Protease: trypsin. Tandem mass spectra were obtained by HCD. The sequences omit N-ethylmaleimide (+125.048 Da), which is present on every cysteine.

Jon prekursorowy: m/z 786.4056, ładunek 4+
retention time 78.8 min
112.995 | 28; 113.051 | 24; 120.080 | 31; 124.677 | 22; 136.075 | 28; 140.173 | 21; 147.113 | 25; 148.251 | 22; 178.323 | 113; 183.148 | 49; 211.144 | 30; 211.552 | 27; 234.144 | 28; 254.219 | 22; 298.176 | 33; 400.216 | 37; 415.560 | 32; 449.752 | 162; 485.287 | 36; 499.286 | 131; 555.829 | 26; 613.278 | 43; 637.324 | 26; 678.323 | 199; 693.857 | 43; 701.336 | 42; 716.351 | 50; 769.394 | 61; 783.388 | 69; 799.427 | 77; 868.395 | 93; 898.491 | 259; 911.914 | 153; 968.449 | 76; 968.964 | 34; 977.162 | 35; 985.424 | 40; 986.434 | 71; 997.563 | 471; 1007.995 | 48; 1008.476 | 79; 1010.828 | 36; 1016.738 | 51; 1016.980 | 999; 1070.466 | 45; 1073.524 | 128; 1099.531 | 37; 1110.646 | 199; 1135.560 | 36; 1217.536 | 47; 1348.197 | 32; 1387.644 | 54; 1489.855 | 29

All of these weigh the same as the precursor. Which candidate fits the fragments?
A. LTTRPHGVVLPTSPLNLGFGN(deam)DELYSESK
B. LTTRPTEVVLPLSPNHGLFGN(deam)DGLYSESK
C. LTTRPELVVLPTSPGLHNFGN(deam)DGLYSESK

Option B: LTTRPTEVVLPLSPNHGLFGN(deam)DGLYSESK. Count the b and y ions that match: 3 for A, 21 for B and 8 for C.

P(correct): 95%
Identified fragments: 120.080 = imm. F, 136.075 = imm. Y, 147.113 = y1, 183.148 = internal-LP-CO, 211.144 = internal-LP, 234.144 = y2, 298.176 = b3-H2O, 400.216 = b7^2+, 449.752 = b8^2+, 499.286 = b9^2+, 555.829 = b10^2+, 613.278 = y5, 678.323 = y19^3+, 783.388 = y7, 799.427 = b7, 868.395 = y16^2+, 898.491 = b8, 911.914 = y17^2+, 968.449 = y18^2+, 997.563 = b9, 1008.476 = y19-NH3^2+, 1016.980 = y19^2+, 1070.466 = y10, 1073.524 = y20^2+, 1110.646 = b10, 1217.536 = y11, 1387.644 = y13